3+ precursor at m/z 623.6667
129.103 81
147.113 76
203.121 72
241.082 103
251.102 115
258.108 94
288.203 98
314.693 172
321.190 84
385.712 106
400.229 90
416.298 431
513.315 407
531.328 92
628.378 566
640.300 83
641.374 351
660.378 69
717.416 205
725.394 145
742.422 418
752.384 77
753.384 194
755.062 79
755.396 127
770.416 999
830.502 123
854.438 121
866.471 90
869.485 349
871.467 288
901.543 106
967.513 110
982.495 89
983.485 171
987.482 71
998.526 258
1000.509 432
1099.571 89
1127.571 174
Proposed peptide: (carb)-SRIIQEVEENPDLRK
Estimated confidence: very strong, 99%
Close rivals: none in contention
Modified residues: carbamylation on the N-terminus | Precursor mass error: +1.6 ppm | From protein: Major centromere autoantigen B (CENPB, P07199) | Protein positions: 14-28 | Organism: Homo sapiens | Neutral mass: 1867.978 Da | Order taken from the database: S1-I3, L13-R14
Fragment annotation: 147.113 (y(1) +K) | 416.298 (y(3) +LR) | 531.328 (y(4) +D) | 628.378 (y(5) +P) | 314.693 (y(5)++) | 742.422 (y(6) +N) | 871.467 (y(7) +E) | 1000.509 (y(8) +E) | 1099.571 (y(9) +V) | 400.229 (b(3) +(carb)-SRI) | 513.315 (b(4) +I) | 641.374 (b(5) +Q) | 321.190 (b(5)++) | 770.416 (b(6) +E) | 385.712 (b(6)++) | 869.485 (b(7) +V) | 998.526 (b(8) +E) | 1127.571 (b(9) +E) | 129.103 (y(1)-H2O) | 725.394 (y(6)-NH3) | 854.438 (y(7)-NH3) | 982.495 (y(8)-H2O) | 983.485 (y(8)-NH3) | 753.384 (b(6)-NH3) | 258.108 (int(QE))

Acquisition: Organism: Homo sapiens. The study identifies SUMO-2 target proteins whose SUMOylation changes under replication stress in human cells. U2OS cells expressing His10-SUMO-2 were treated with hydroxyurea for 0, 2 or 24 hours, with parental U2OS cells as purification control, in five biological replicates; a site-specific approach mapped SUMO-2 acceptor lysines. Proteins were proteolysed with trypsin. The technique used to fragment the peptides was HCD.